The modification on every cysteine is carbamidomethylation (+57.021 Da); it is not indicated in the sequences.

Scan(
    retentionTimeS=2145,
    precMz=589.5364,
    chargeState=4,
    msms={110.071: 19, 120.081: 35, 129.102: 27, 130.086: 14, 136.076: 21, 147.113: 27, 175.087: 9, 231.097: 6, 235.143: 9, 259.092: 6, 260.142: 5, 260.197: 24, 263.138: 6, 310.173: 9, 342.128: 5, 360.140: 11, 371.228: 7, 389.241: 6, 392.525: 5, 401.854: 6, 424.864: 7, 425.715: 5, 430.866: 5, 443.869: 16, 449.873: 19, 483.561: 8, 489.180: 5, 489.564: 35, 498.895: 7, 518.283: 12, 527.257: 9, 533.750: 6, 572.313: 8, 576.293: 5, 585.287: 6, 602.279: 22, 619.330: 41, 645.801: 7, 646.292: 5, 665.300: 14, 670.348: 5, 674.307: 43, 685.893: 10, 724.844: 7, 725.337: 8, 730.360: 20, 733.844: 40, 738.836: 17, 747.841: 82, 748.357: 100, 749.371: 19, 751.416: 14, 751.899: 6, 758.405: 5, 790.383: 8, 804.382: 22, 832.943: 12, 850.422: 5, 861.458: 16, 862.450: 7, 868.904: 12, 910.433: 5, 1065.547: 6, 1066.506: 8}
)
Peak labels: 147.11 is y1 +K, 260.20 is y2 +L, 389.24 is y3 +E, 518.28 is y4 +E, 619.33 is y5 +T, 310.17 is y5++, 861.46 is y7 +IE, 1065.55 is y9 +GF, 850.42 is b6, 425.72 is b6++, 1066.51 is b8 +TD, 533.75 is b8++, 602.28 is b9++ +H, 401.85 is b9+++, 645.80 is b10++ +S, 430.87 is b10+++, 674.31 is b11++ +G, 449.87 is b11+++, 747.84 is b12++ +F, 498.90 is b12+++, 804.38 is b13++ +I, 868.90 is b14++ +E, 129.10 is y1-H2O, 130.09 is y1-NH3, 371.23 is y3-H2O, 730.36 is y6-H2O, 665.30 is b11-H2O++, 738.84 is b12-H2O++, 910.43 is b15-H2O++, 260.14 is a2, 585.29 is precursor-NH3++++, 231.10 is internal ET, 259.09 is internal EE, 342.13 is internal ETE-H2O, 360.14 is internal ETE, 489.18 is internal ETEE, 110.07 is immonium H, 120.08 is immonium F, 136.08 is immonium Y
Rank 1: TWRKYDTDHSGFIETEELK, almost certain, 99%
Mass error: -0.6 ppm | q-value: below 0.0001 | Observed mass: 2354.116 Da | Order not shown by the fragments: T1-D6, T7-D8

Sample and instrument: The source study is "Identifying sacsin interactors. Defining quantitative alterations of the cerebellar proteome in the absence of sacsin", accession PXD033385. Organisms in this study: Homo sapiens and Mus musculus. The sample: strain: C57BL/6; material: cerebellum; genotype: wild type; extract: whole tissue lysate (8 M urea); method: Orbitrap Exploris 480. Peptides were generated by digestion with trypsin. The technique used to fragment the peptides was HCD.